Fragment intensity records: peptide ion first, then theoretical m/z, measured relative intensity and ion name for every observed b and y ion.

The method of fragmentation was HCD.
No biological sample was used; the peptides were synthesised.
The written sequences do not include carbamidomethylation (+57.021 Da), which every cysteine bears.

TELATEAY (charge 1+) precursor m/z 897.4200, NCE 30
182.081 11 y1
231.098 100 b2
253.118 13 y2
344.182 72 b3
415.219 33 b4
483.209 9 y4
516.266 15 b5
645.309 14 b6

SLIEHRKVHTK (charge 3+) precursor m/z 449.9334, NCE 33
147.113 17 y1
201.123 23 b2
248.160 24 y2
314.207 1 b3
384.746 2 y6 2+
385.219 14 y3
453.275 35 y7 2+
484.288 4 y4
517.796 36 y8 2+
550.820 5 b9 2+
574.338 100 y9 2+
601.344 4 b10 2+
612.383 3 y5
630.880 11 y10 2+
768.484 3 y6
864.505 2 b7
905.543 4 y7
1034.585 2 y8

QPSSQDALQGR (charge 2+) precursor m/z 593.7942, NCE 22
175.119 6 y1
226.119 3 b2
232.140 100 y2
360.199 89 y3
394.206 6 y7 2+
400.183 7 b4
437.723 10 y8 2+
473.283 56 y4
481.239 33 y9 2+
529.765 14 y10 2+
544.320 50 y5
643.268 4 b6
659.347 99 y6
787.406 29 y7
827.389 3 b8
874.438 12 y8
961.470 22 y9

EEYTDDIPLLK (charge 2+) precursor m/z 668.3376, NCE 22
147.113 20 y1
259.092 47 b2
260.197 11 y2
373.281 5 y3
422.156 11 b3
457.763 12 y8 2+
470.334 100 y4
523.203 4 b4
539.295 45 y9 2+
583.418 15 y5
603.816 2 y10 2+
638.230 2 b5
698.445 25 y6
753.257 3 b6
813.472 48 y7
866.341 5 b7
914.519 47 y8
1077.583 33 y9
1189.562 2 b10

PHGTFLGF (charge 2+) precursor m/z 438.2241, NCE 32
166.086 100 y1
223.108 53 y2
235.119 25 b2
292.140 8 b3
393.188 10 b4
540.257 34 b5
653.341 11 b6
710.362 8 b7